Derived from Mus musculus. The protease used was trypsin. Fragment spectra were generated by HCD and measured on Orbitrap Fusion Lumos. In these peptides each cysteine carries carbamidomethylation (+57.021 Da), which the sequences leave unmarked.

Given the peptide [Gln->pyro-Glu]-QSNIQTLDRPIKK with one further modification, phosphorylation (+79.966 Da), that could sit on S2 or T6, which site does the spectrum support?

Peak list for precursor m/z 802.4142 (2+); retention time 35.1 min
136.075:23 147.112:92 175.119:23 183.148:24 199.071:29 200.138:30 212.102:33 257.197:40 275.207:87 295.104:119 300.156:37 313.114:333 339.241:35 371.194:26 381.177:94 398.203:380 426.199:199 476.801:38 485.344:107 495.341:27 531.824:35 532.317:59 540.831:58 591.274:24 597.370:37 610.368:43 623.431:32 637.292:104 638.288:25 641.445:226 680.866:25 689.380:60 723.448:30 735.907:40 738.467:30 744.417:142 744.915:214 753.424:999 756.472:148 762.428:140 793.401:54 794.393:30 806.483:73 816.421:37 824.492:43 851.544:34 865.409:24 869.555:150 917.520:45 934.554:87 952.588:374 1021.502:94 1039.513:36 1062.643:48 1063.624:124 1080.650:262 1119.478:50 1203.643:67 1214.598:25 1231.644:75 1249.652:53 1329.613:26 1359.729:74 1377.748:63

The modification is located at T6, i.e. [Gln->pyro-Glu]-QSNIQT[Phospho]LDRPIKK. Judged by b(2) at 199.071, b(3) at 313.114 and b(4) at 426.199, the fit is to T6 and not to S2.

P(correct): 99%
Ion assignments:
147.11  y(1) +K
275.21  y(2) +K
485.34  y(4) +PI
641.45  y(5) +R
756.47  y(6) +D
869.56  y(7) +L
199.07  b(2) +[Gln->pyro-Glu]-QS
313.11  b(3) +N
426.20  b(4) +I
1119.48  b(9)
1329.61  b(11) +PI
257.20  y(2)-H2O
738.47  y(6)-H2O
851.54  y(7)-H2O
952.59  y(8)-H3PO4
476.80  y(8)-H3PO4++
1080.65  y(9)-H3PO4
540.83  y(9)-H3PO4++
597.37  y(10)-H3PO4++
295.10  b(3)-H2O
637.29  b(6)-H3PO4
865.41  b(8)-H3PO4
1021.50  b(9)-H3PO4
1231.64  b(11)-H3PO4
1359.73  b(12)-H3PO4
398.20  a(4)
753.42  p-H3PO4++
793.40  p-H2O++
339.24  internal PIK
495.34  internal RPIK